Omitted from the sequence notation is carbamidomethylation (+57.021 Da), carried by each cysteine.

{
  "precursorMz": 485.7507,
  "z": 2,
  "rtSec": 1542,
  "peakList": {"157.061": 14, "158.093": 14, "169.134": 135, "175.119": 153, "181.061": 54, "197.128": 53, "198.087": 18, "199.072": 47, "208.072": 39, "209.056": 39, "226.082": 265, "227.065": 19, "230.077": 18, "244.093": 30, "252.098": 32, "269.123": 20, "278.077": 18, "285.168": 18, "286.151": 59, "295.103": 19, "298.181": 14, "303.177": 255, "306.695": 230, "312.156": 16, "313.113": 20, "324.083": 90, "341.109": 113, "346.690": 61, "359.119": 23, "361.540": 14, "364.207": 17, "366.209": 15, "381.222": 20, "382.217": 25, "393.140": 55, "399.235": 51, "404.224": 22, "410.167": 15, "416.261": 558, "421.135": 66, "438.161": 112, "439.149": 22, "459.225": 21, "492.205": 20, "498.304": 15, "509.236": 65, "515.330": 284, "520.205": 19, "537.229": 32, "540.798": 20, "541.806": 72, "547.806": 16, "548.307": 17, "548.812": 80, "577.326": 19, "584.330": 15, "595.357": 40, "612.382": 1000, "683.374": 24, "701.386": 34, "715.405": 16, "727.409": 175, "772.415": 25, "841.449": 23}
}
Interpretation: ENDPVLQR
Probability correct: 0.99
Mods: none; Chemical formula: C40H67N13O15; Error: -1.1 ppm; Share of listed intensity explained: 76%; Protein match: Microtubule-associated protein RP/EB family member 1 (MAPRE1, Q15691); Species: Homo sapiens; Residues the ladder does not order: none
Annotated peaks:
175.119  y1
303.177  y2
416.261  y3
515.330  y4
612.382  y5
306.695  y5^2
727.409  y6
364.207  y6^2
841.449  y7
244.093  b2
359.119  b3
158.093  y1-17
285.168  y2-18
286.151  y2-17
399.235  y3-17
498.304  y4-17
595.357  y5-17
298.181  y5-17^2
226.082  b2-18
227.065  b2-17
341.109  b3-18
438.161  b4-18
439.149  b4-17
537.229  b5-18
169.134  internal PV-28
197.128  internal PV
230.077  internal ND
312.156  internal DPV

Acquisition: Source species: Homo sapiens. The technique used to fragment the peptides was HCD.